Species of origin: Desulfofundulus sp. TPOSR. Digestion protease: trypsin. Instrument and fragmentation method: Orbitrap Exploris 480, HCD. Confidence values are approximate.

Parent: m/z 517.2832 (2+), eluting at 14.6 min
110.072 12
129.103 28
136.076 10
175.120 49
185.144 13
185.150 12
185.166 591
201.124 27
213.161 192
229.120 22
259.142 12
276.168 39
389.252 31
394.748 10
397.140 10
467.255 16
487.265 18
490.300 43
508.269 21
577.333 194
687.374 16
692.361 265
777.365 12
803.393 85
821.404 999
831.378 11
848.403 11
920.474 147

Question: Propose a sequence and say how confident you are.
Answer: LVEDSTLTR
Confidence: 0.99

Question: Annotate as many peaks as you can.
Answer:
175.120,y1
276.168,y2
389.252,y3
490.300,y4
577.333,y5
692.361,y6
821.404,y7
920.474,y8
213.161,b2
259.142,y2-NH3
803.393,y7-H2O
185.166,a2
201.124,int. VE-CO
229.120,int. VE

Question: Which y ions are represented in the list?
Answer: y1, y2, y3, y4, y5, y6, y7 and y8.